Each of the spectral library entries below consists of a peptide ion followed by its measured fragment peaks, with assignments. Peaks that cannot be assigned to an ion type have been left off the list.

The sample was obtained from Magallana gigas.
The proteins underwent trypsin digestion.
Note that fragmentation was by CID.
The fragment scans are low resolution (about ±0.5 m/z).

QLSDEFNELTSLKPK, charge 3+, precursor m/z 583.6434
<peaks>
(485.43,109) <y4>
(503.39,415) <y13+++>
(515.29,178) <y9++>
(555.40,163) <y5-NH3 or b5-H2O>
(572.28,999) <y5>
(588.95,132) <y10++>
(653.50,437) <y11++>
(673.45,391) <y6>
(674.61,83) <y6 M+1>
(710.87,419) <y12++>
(754.64,864) <y13++>
(786.57,80) <y7>
</peaks>
Reliability: confident

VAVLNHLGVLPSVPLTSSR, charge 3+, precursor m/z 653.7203
<peaks>
(330.85,121) <y6++>
(450.38,72) <y4>
(452.38,84) <b9++>
(463.39,156) <y9-H2O++>
(472.49,780) <y9++>
(508.97,364) <b10++>
(529.02,207) <y10++>
(600.87,101) <b12++>
(606.79,114) <y12++>
(634.34,57) <b6>
(641.66,999) <b13-H2O++>
(660.48,145) <y6>
(789.06,80) <y15++>
(846.58,106) <y8>
(895.37,120) <y17++>
(903.56,228) <b9>
(904.67,79) <b9 M+1>
(925.61,71) <y9-H2O>
(943.57,537) <y9>
(944.61,185) <y9 M+1>
(1016.61,462) <b10>
(1017.62,213) <b10 M+1>
(1299.71,82) <b13>
</peaks>
Reliability: confident

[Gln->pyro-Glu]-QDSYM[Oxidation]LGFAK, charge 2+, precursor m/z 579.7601
<peaks>
(218.14,168) <y2>
(365.36,164) <y3>
(422.31,905) <y4>
(449.13,77) <a4>
(459.13,96) <b4-H2O>
(466.72,193) <y8++>
(477.16,166) <b4>
(535.42,703) <y5>
(571.07,468) <p-H2O++>
(606.23,147) <b5-H2O>
(624.19,999) <b5>
(682.44,427) <y6>
(737.25,513) <b6>
(777.19,226) <b7-NH3>
(794.27,236) <b7>
(941.22,470) <b8>
(1012.28,320) <b9>
</peaks>
Reliability: confident

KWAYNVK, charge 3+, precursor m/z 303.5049
<peaks>
(129.11,33) <y1-H2O>
(130.14,57) <y1-NH3>
(136.07,413) <imm Y>
(147.18,61) <y1>
(246.25,325) <y2>
(275.09,229) <b4++>
(315.33,76) <b2>
(332.25,373) <b5++>
(360.26,999) <y3>
(361.32,22) <y3 M+1>
(386.26,628) <b3>
(387.24,22) <b3 M+1>
(523.38,57) <y4>
(549.34,173) <b4>
(663.43,33) <b5>
</peaks>
Reliability: confident